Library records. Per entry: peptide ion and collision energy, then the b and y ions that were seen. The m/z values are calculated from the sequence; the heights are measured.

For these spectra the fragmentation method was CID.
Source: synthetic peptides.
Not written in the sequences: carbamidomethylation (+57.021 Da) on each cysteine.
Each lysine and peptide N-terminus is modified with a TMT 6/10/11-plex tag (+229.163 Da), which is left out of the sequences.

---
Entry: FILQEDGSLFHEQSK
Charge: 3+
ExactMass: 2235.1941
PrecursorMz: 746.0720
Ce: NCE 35
mz: [232.158, 360.708, 376.276, 377.239, 429.238, 463.308, 490.323, 502.772, 559.314, 591.366, 602.830, 603.407, 631.341, 688.854, 720.409, 731.465, 753.375, 758.904, 817.405, 823.425, 857.468, 860.508, 873.947, 887.454, 930.489, 975.535, 1004.536, 1032.556, 1117.620, 1119.588, 1204.652, 1232.672, 1261.674, 1379.741]
rel_int: [1, 4, 67, 41, 34, 29, 28, 13, 7, 58, 12, 20, 100, 16, 71, 64, 5, 14, 12, 71, 36, 24, 5, 20, 42, 38, 24, 17, 7, 12, 7, 18, 9, 21]
ann: ["y2 2+", "y4 2+", "y1", "b1", "y5 2+", "y2", "b2", "y6 2+", "y7 2+", "y3", "y8 2+", "b3", "y9 2+", "y10 2+", "y4", "b4", "y11 2+", "b11 2+", "y12 2+", "b12 2+", "y5", "b5", "y13 2+", "b13 2+", "y14 2+", "b6", "y6", "b7", "y7", "b8", "y8", "b9", "y9", "b10"]

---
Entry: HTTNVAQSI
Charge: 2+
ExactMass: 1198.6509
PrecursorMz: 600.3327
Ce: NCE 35
mz: [219.134, 342.187, 347.193, 367.229, 391.722, 418.230, 427.240, 468.277, 491.269, 517.298, 534.785, 569.324, 631.341, 683.367, 732.389, 782.436, 833.436, 853.473, 981.531]
rel_int: [3, 5, 8, 2, 18, 3, 26, 6, 100, 7, 58, 18, 2, 4, 1, 22, 2, 28, 5]
ann: ["y2", "b4 2+", "y3", "b1", "b5 2+", "y4", "b6 2+", "b2", "b7 2+", "y5", "b8 2+", "b3", "y6", "b4", "y7", "b5", "y8", "b6", "b7"]

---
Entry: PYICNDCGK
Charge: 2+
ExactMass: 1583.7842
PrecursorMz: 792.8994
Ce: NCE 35
mz: [327.223, 376.276, 433.297, 490.286, 491.718, 548.260, 593.328, 603.370, 708.355, 763.401, 822.398, 877.444, 982.428, 992.471, 1095.512, 1152.502, 1209.523, 1258.576]
rel_int: [1, 18, 8, 32, 13, 3, 100, 33, 18, 20, 15, 11, 51, 91, 23, 7, 8, 7]
ann: ["b1", "y1", "y2", "b2", "y6 2+", "y7 2+", "y3", "b3", "y4", "b4", "y5", "b5", "y6", "b6", "y7", "b7", "b8", "y8"]

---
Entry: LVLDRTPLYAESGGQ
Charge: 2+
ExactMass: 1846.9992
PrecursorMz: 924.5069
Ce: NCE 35
mz: [343.254, 348.151, 442.323, 477.194, 512.821, 548.231, 555.407, 569.363, 589.794, 647.307, 650.895, 670.434, 686.414, 703.849, 711.294, 750.935, 753.383, 794.451, 822.962, 824.378, 826.535, 851.472, 927.582, 1022.479, 1024.635, 1137.719, 1178.580, 1293.607, 1300.783, 1371.820, 1406.691, 1500.862, 1505.759, 1587.894, 1644.916, 1701.937]
rel_int: [20, 1, 25, 1, 2, 3, 21, 4, 2, 1, 15, 100, 18, 2, 7, 71, 13, 46, 54, 7, 12, 99, 1, 4, 1, 10, 100, 23, 12, 7, 16, 5, 17, 2, 2, 1]
ann: ["b1", "y4", "b2", "y5", "b7 2+", "y6", "b3", "b8 2+", "y11 2+", "y12 2+", "b9 2+", "b4", "b10 2+", "y13 2+", "y7", "b11 2+", "y14 2+", "b12 2+", "b13 2+", "y8", "b5", "b14 2+", "b6", "y10", "b7", "b8", "y11", "y12", "b9", "b10", "y13", "b11", "y14", "b12", "b13", "b14"]

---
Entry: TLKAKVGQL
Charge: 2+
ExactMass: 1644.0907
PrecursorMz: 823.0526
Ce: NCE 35
mz: [317.182, 331.218, 416.250, 436.802, 444.302, 601.405, 615.431, 657.947, 664.965, 693.476, 757.505, 773.508, 801.560, 844.545, 872.597, 1201.803, 1229.855, 1314.887, 1328.923, 1385.945]
rel_int: [1, 7, 2, 1, 6, 31, 100, 20, 79, 46, 94, 25, 63, 28, 14, 16, 4, 12, 2, 1]
ann: ["y3", "b1", "y4", "b4 2+", "b2", "y7 2+", "b5 2+", "y8 2+", "b6 2+", "b7 2+", "b8 2+", "y5", "b3", "y6", "b4", "y7", "b5", "y8", "b6", "b7"]

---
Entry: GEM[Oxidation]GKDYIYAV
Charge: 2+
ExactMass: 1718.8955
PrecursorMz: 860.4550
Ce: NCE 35
mz: [287.192, 352.187, 416.234, 489.278, 546.792, 563.270, 628.334, 652.842, 684.865, 743.361, 766.397, 801.916, 1092.576, 1100.619, 1157.640, 1304.676, 1368.723]
rel_int: [1, 1, 7, 1, 59, 2, 24, 43, 65, 3, 83, 100, 4, 1, 3, 4, 2]
ann: ["b1", "y3", "b2", "b5 2+", "b6 2+", "b3", "y5", "y9 2+", "b8 2+", "y6", "b9 2+", "b10 2+", "b6", "y7", "y8", "y9", "b8"]

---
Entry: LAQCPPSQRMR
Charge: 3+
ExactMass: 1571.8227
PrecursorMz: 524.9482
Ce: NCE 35
mz: [175.119, 231.634, 295.663, 306.159, 339.179, 343.254, 387.706, 414.291, 436.232, 462.261, 542.350, 580.277, 590.319, 615.795, 634.343, 677.351, 699.863, 702.381, 774.404, 799.433, 871.457, 983.518, 1111.577]
rel_int: [25, 4, 4, 23, 5, 35, 7, 50, 69, 8, 90, 13, 7, 71, 85, 11, 67, 100, 19, 2, 14, 1, 1]
ann: ["y1", "y3 2+", "y4 2+", "y2", "y5 2+", "b1", "y6 2+", "b2", "y7 2+", "y3", "b3", "y9 2+", "y4", "y10 2+", "b9 2+", "y5", "b10 2+", "b4", "y6", "b5", "y7", "b7", "b8"]

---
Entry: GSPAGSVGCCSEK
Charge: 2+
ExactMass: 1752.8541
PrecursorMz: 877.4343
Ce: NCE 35
mz: [287.192, 374.224, 376.276, 471.276, 505.318, 542.314, 592.350, 599.335, 606.781, 642.300, 686.367, 690.826, 734.342, 752.381, 785.435, 842.457, 912.412, 969.433, 1002.488, 1068.502, 1155.534, 1162.518, 1212.555, 1249.550, 1283.592, 1378.593, 1380.645, 1467.677]
rel_int: [7, 33, 37, 4, 11, 21, 17, 12, 3, 1, 38, 25, 8, 26, 44, 18, 16, 100, 12, 33, 22, 7, 36, 7, 8, 34, 71, 7]
ann: ["b1", "b2", "y1", "b3", "y2", "b4", "y3", "b5", "y9 2+", "y10 2+", "b6", "y11 2+", "y12 2+", "y4", "b7", "b8", "y5", "y6", "b9", "y7", "y8", "b10", "y9", "b11", "y10", "b12", "y11", "y12"]